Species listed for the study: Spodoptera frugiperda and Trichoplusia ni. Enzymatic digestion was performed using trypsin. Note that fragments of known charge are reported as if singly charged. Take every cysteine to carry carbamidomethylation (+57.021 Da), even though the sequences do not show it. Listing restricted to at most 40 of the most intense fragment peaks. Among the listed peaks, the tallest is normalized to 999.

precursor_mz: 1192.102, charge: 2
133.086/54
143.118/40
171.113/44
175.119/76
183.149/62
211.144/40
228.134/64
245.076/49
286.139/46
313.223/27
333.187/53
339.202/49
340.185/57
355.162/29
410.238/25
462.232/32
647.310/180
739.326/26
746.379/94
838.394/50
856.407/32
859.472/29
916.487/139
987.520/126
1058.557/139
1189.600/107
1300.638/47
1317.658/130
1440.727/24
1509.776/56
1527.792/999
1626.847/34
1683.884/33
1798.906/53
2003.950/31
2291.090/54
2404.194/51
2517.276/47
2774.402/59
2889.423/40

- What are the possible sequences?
  GLGLDEN[Deamidated]GVPIQMAAGLVGQESAR, 98%

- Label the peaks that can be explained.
  143.12 -> a_2, 171.11 -> b_2, 175.12 -> y_1, 183.15 -> internal PI-28, 211.14 -> internal PI, 228.13 -> b_3, 245.08 -> internal DE, 286.14 -> internal GLD, 333.19 -> y_3, 339.20 -> internal PIQ, 462.23 -> y_4, 647.31 -> y_6, 739.33 -> b_8-18, 746.38 -> y_7, 838.39 -> b_9-18, 856.41 -> b_9, 916.49 -> y_9, 987.52 -> y_10, 1058.56 -> y_11, 1189.60 -> y_12, 1300.64 -> y_13-17, 1317.66 -> y_13, 1509.78 -> y_15-18, 1527.79 -> y_15, 1683.88 -> y_17, 1798.91 -> y_18

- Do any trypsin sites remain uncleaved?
  None present.

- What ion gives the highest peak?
  The ion observed at m/z 1527.792 is y_15. It represents the last 15 residues (PIQMAAGLVGQESAR), charge 1+.

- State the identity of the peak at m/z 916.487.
  The ion y_9 gives the peak at m/z 916.487; it corresponds to the last 9 residues (GLVGQESAR), charge 1+.

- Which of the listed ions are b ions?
  b2, b3 and b9.